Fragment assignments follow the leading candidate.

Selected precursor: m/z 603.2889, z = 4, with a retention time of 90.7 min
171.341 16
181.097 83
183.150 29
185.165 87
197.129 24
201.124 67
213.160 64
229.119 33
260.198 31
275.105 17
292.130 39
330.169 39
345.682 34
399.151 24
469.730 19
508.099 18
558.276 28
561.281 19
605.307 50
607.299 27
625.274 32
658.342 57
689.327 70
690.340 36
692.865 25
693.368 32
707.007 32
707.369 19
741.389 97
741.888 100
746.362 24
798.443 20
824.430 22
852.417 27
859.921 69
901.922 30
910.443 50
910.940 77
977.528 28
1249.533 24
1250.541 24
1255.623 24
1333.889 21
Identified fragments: 345.68: y6++; 1249.53: y11; 625.27: y11++; 689.33: y12++ +K; 859.92: y15++ +DLL; 910.44: y16++ +T; 607.30: y16+++; 707.01: y19+++ +ADI; 292.13: b2 +YQ; 901.92: y16-NH3++; 275.11: b2-NH3; 330.17: int. DIT; 910.94: y16++ 13C; 1250.54: y11 13C
Possible identities:
* YQADITDLLKEGEEDGRDQSK 0.90
Chemical formula: C100H160N28O41
Theoretical neutral mass: 2409.1296 Da
Matched intensity: 33%
Backbone bonds with an ion: 6 of 20
Protein match: Metastasis-associated protein MTA1 (Mta1, Q8K4B0)
Protein positions: 173-193
Taxon: Mus musculus
Observed mass: 2409.126 Da
Order taken from the database: Y1-Q2, A3-I5, D7-L9, E11-D15, G16-K21

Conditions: The sample was obtained from Mus musculus. Digest: trypsin. The instrument was Orbitrap Exploris 480, and the fragmentation method was HCD.